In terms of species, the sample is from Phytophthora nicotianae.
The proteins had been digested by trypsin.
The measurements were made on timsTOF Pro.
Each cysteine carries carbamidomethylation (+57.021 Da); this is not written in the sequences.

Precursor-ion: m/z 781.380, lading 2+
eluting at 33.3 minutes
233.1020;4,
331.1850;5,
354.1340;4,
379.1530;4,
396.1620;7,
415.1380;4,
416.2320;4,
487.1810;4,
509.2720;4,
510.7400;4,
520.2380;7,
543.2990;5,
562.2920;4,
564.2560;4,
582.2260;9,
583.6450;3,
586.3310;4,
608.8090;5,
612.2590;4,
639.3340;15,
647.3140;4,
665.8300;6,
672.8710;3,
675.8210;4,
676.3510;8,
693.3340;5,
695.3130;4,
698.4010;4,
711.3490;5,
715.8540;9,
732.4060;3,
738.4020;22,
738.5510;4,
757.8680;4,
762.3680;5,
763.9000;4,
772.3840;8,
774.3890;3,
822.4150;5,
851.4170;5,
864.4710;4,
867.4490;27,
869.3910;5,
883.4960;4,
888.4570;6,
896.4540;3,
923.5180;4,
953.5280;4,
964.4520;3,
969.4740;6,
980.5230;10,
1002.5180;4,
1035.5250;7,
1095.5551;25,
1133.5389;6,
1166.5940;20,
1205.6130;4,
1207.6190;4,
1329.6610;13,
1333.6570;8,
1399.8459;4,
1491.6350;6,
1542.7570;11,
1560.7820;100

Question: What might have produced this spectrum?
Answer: MTYADLQ[+0.9840]VYDLTK
How sure: high, 99%

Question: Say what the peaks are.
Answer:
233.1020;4 ?,
331.1850;5 ?,
354.1340;4 ?,
379.1530;4 ?,
396.1620;7 b3,
415.1380;4 ?,
416.2320;4 ?,
487.1810;4 ?,
509.2720;4 ?,
510.7400;4 ?,
520.2380;7 ?,
543.2990;5 ?,
562.2920;4 ?,
564.2560;4 ?,
582.2260;9 b5,
583.6450;3 ?,
586.3310;4 ?,
608.8090;5 ?,
612.2590;4 ?,
639.3340;15 y5,
647.3140;4 ?,
665.8300;6 ?,
672.8710;3 ?,
675.8210;4 ?,
676.3510;8 ?,
693.3340;5 ?,
695.3130;4 b6,
698.4010;4 ?,
711.3490;5 ?,
715.8540;9 y12++,
732.4060;3 ?,
738.4020;22 y6,
738.5510;4 ?,
757.8680;4 ?,
762.3680;5 ?,
763.9000;4 ?,
772.3840;8 prec-H2O++,
774.3890;3 ?,
822.4150;5 ?,
851.4170;5 ?,
864.4710;4 ?,
867.4490;27 y7,
869.3910;5 ?,
883.4960;4 ?,
888.4570;6 ?,
896.4540;3 ?,
923.5180;4 ?,
953.5280;4 ?,
964.4520;3 ?,
969.4740;6 ?,
980.5230;10 y8,
1002.5180;4 ?,
1035.5250;7 ?,
1095.5551;25 y9,
1133.5389;6 ?,
1166.5940;20 y10,
1205.6130;4 ?,
1207.6190;4 ?,
1329.6610;13 y11,
1333.6570;8 ?,
1399.8459;4 ?,
1491.6350;6 ?,
1542.7570;11 ?,
1560.7820;100 ?

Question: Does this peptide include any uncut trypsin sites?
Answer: None.

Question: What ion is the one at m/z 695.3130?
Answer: For m/z 695.3130, the assignment is b6: the first 6 residues (MTYADL), charge 1+.

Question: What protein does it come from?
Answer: Hematopoietic prostaglandin D synthase (AM587_10017141, A0A0W8BY62), residues 188 to 200; it is shared, with other genes numbering 1.